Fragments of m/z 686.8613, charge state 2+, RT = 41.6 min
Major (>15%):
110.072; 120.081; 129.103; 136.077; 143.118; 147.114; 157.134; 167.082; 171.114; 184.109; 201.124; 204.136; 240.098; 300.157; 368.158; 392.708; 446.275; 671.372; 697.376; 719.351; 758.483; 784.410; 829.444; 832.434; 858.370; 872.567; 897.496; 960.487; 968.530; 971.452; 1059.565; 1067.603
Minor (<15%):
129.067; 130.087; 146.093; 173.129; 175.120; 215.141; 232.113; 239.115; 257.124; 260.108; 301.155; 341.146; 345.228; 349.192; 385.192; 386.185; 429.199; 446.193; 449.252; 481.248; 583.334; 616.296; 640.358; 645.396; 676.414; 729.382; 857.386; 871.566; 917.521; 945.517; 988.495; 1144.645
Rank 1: AVELMGTPDQIAK (prob. 99%)
Modifications: none
Formula: C59H101N15O20S
Precursor error: +0.9 ppm
Explained intensity: 21%
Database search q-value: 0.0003
Precursor neutral mass: 1371.708 Da
Fragment matches: y1-18 (129.103), y1-17 (130.087), a2 (143.118), y1 (147.114), b2 (171.114), y2-17 (201.124), b3 (300.157), y6 (671.372), y8 (829.444), y9 (960.487)
Probable second peptide in the scan: QMGLSDKDIVALSGGHTLGR, 3+, precursor 685.69. Ions: y1 (175.120), b2 (260.108), y3 (345.228), y4 (446.275), y5 (583.334), y6 (640.358), y7 (697.376), y8 (784.410), y9 (897.496), y10 (968.530), y11 (1067.603)

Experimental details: Peptides were generated by digestion with trypsin. Fragmentation method: HCD.